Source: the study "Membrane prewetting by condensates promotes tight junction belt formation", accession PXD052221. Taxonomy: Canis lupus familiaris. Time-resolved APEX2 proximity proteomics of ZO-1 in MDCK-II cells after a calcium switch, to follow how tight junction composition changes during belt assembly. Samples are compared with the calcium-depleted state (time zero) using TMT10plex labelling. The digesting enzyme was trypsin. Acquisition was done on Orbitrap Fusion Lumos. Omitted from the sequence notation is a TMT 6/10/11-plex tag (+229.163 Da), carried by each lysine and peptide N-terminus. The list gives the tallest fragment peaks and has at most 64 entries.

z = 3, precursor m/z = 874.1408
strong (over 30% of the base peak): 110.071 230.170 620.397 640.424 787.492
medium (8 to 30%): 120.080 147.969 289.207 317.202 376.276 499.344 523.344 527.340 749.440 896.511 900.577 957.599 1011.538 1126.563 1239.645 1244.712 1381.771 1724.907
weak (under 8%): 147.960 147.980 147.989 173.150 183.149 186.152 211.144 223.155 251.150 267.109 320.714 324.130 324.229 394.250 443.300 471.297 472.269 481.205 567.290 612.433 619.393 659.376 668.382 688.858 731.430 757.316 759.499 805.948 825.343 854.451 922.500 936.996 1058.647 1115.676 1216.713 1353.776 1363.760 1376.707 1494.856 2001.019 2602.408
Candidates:
1. SPIIFIGTGEHIDDFEPFK (prob. 0.99)
Modifications: only the fixed ones; Chemical formula: C118[13C]8H188N24[15N]2O34; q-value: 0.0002; Taxon: Canis lupus; Neutral mass: 2619.401 Da; Residues whose order the peaks leave open: P2-I3
Assignments:
  110.071 immonium H
  120.080 immonium F
  183.149 internal PI-CO
  211.144 internal PI
  223.155 internal HI-CO
  230.170 intact tag
  251.150 internal HI
  267.109 internal EH
  289.207 a1
  317.202 b1
  324.130 internal GEH
  324.229 internal PII
  376.276 y1
  471.297 internal PIIF
  481.205 internal HIDD
  499.344 a3
  523.344 y2
  527.340 b3
  612.433 a4
  620.397 y3
  640.424 b4
  688.858 y9++
  731.430 y4-H2O
  749.440 y4
  759.499 a5
  787.492 b5
  896.511 y5
  900.577 b6
  957.599 b7
  1011.538 y6
  1058.647 b8
  1115.676 b9
  1126.563 y7
  1216.713 a10
  1239.645 y8
  1244.712 b10
  1353.776 a11
  1363.760 b11-H2O
  1376.707 y9
  1381.771 b11
  1494.856 b12
  1724.907 b14
  2001.019 b16